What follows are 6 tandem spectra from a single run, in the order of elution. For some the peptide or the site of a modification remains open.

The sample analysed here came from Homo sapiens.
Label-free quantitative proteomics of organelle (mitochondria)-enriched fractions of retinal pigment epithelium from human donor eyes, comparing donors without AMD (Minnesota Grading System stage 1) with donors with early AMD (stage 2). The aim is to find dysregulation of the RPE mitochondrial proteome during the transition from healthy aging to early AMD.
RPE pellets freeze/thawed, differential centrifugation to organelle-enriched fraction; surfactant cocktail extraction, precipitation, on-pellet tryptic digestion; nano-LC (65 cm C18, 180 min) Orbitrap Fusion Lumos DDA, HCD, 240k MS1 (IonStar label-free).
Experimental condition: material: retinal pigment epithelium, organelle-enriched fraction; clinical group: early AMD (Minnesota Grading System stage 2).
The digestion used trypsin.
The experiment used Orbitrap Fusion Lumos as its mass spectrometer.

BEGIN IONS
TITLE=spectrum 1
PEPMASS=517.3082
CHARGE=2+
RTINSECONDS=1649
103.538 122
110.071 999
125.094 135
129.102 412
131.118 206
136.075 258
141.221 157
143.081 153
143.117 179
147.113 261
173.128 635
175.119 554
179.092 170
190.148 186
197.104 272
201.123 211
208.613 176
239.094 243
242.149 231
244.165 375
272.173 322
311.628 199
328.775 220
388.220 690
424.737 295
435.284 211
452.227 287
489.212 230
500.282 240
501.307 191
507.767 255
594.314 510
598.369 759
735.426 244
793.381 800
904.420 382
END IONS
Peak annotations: none made
Rank 1: unidentified

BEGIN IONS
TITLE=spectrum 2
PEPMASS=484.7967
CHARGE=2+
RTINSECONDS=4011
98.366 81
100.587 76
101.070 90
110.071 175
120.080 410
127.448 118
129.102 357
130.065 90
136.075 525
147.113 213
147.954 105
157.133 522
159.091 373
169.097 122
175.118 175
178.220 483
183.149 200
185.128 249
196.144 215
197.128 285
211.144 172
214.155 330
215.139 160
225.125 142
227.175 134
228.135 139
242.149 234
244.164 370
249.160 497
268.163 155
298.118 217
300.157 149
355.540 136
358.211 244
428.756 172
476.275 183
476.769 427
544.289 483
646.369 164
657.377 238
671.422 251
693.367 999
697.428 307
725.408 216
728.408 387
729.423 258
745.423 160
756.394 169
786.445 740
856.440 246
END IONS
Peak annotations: none made
Rank 1: no reliable match

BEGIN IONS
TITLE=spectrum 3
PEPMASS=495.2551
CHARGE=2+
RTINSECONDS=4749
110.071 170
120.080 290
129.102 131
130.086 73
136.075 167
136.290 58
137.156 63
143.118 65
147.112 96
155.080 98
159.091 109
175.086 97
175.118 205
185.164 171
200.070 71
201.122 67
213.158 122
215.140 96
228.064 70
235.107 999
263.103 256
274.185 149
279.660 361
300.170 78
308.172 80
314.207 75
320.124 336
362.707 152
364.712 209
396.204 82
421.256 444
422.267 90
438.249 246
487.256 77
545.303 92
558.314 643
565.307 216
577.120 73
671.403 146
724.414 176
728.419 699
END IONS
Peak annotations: none made
Rank 1: no confident match

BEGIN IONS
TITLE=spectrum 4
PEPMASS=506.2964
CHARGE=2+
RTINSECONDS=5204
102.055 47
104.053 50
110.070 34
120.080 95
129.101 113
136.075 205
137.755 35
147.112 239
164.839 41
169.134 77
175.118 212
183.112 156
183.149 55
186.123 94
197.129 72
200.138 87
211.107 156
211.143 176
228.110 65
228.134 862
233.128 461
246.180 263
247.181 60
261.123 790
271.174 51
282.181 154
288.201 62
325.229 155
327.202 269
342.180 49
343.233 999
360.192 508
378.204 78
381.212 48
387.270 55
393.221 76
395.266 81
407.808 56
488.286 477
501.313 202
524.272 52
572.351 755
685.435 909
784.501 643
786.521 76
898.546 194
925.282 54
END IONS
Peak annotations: none made
Rank 1: no reliable match

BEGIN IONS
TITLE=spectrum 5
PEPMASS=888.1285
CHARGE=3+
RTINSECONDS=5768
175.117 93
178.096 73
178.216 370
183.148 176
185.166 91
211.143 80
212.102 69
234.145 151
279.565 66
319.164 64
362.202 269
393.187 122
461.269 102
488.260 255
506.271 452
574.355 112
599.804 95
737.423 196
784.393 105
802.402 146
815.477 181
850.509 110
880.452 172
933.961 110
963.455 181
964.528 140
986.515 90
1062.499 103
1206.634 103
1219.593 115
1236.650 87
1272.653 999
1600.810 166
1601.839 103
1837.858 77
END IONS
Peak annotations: none made
Rank 1: not identified

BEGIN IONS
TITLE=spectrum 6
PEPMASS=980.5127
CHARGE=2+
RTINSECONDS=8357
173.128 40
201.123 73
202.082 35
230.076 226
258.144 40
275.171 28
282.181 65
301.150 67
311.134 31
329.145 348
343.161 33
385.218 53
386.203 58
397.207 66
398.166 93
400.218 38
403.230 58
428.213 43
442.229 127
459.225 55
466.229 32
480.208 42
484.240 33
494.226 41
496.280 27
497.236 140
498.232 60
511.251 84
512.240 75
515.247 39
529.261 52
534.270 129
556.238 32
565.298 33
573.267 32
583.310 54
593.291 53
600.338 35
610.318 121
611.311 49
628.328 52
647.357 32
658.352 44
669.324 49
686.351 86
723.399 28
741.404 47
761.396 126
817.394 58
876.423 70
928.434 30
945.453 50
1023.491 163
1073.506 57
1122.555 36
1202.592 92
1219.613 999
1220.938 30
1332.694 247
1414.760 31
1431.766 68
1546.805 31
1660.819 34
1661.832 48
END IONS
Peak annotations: 275.171 = y2, 403.230 = y3, 534.270 = y4, 647.357 = y5, 761.396 = y6, 876.423 = y7, 1023.491 = y8, 1122.555 = y9, 1219.613 = y10, 1332.694 = y11, 1431.766 = y12, 201.123 = b2, 258.144 = y2-NH3, 385.218 = y3-H2O, 386.203 = y3-NH3, 1202.592 = y10-NH3, 282.181 = b3-H2O, 397.207 = b4-NH3, 511.251 = b5-NH3, 723.399 = b7-NH3, 173.128 = a2, 202.082 = DN-CO internal, 230.076 = DN internal, 301.150 = SVN internal, 343.161 = DNL internal, 459.225 = PVFD internal, 573.267 = PVFDN internal, 686.351 = PVFDNL internal
Rank 1: ISVNNVLPVFDNLMQQK picked at isotope +1
Assignment confidence: 0.90
Next best: -
Mods: none | Order not fixed by the main ion series: I1-S2, V3-N5, Q16-K17